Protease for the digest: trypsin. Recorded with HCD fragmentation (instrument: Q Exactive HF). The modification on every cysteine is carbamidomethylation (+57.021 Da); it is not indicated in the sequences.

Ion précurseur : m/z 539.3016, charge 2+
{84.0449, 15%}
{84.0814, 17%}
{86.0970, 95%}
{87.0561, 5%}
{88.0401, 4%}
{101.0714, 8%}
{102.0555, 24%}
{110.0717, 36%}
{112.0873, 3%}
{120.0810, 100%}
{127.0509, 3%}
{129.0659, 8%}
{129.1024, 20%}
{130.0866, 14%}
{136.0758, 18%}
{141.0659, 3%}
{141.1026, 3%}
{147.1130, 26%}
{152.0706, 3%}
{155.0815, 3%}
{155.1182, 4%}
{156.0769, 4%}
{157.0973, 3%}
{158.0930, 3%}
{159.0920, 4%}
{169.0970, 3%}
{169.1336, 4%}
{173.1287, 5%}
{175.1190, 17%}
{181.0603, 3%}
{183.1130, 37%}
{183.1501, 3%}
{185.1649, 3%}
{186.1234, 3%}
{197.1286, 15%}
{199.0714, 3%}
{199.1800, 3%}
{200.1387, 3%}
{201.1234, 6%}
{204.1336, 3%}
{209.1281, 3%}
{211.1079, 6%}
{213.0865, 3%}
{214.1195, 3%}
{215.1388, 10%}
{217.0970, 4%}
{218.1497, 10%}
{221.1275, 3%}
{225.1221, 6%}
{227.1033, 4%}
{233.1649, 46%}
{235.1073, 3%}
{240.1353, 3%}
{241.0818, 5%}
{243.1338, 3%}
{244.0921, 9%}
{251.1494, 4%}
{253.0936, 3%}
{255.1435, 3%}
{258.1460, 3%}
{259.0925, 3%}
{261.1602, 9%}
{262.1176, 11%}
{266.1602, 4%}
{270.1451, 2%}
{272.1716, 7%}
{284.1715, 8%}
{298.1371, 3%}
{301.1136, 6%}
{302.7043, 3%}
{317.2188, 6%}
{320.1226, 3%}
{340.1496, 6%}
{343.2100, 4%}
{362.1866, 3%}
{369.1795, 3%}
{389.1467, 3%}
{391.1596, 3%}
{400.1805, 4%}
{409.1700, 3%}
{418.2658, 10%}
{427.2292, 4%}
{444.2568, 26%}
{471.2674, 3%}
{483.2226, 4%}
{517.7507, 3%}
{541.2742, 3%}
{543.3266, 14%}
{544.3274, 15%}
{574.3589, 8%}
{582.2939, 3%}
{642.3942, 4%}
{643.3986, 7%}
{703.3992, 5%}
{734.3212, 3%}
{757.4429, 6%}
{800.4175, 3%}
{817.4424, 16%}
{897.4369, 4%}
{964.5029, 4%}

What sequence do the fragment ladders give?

Taking the precursor at m/z 539.3016 with its charge of 2+, we get a neutral mass of 1076.589 Da.

y series, C-terminal end first, starting from the mass of water plus a proton (19.018):
y1 147.1130: +128.0952 = K
y2 218.1497: +71.0367 = A
y3 317.2188: +99.0691 = V
y4 418.2658: +101.0470 = T
y 574.3589: +156.0931 = a mass that would fit R, or G + V
y 703.3992: +129.0403 = E
y 817.4424: +114.0432 = N
y 964.5029: +147.0605 = F
Gap from the last y ion to MH+: 113.09 = L/I

Reading, N- to C-terminus: LFNE(156.0931 Da)TVAK (unresolved stretches are given as masses). Mass does not tell L from I, so L stands for either.

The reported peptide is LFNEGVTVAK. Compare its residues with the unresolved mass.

GV weighs 156.090, for the gap of 156.0931.
Whole peptide: calculated 1076.587 Da, measured 1076.589.

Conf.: 0.99
Ion assignments:
mz,ion
84.0449,E-H2O immonium
84.0814,K-NH3 immonium
86.0970,L/I immonium
87.0561,N immonium
102.0555,E immonium
120.0810,F immonium
129.1024,y1-H2O
130.0866,y1-NH3
147.1130,y1
200.1387,y2-H2O
201.1234,y2-NH3
218.1497,y2
233.1649,a2
240.1353,int. GVT-H2O
258.1460,int. GVT
261.1602,b2
301.1136,int. NEG
317.2188,y3
391.1596,int. FNE
400.1805,int. NEGV
418.2658,y4
574.3589,y6
703.3992,y7
800.4175,y8-NH3
817.4424,y8
964.5029,y9